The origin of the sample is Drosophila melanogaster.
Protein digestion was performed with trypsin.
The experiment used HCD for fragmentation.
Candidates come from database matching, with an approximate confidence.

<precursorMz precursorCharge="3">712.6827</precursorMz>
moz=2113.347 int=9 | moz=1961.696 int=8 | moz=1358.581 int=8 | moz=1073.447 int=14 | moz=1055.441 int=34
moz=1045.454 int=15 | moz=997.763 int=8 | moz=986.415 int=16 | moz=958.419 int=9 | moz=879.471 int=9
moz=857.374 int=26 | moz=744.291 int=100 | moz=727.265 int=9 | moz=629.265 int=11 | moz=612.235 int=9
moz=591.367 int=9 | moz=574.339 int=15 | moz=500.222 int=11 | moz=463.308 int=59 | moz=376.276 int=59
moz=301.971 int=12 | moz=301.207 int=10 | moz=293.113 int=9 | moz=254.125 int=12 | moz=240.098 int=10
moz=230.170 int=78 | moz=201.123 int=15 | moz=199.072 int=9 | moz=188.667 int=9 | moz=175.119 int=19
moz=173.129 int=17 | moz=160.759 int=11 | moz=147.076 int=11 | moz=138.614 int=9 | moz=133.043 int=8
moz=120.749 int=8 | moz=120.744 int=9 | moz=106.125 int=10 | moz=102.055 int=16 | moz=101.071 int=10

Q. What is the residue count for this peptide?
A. 17 residues in total.

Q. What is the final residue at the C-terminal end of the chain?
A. That is lysine (K).

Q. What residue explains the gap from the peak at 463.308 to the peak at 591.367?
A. Observed difference: 128.059. Matching residue: glutamine (Q). Residue mass: 128.059.

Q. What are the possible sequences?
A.
- NRDNEDLESIASSNQSK(tmt) (0.99)

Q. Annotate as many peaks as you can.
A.
mz,ion
376.276,y1
463.308,y2
591.367,y3
879.471,y6
500.222,b4
629.265,b5
744.291,b6
857.374,b7
986.415,b8
1073.447,b9
574.339,y3-NH3
254.125,b2-NH3
612.235,b5-NH3
727.265,b6-NH3
1055.441,b9-H2O
958.419,a8
1045.454,a9
173.129,internal SI-CO
201.123,internal SI
101.071,immonium Q
102.055,immonium E
230.170,intact tag

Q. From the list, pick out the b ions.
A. b4, b5, b6, b7, b8 and b9.

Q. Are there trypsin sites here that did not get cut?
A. Missed cleavage count: 1; located after R2.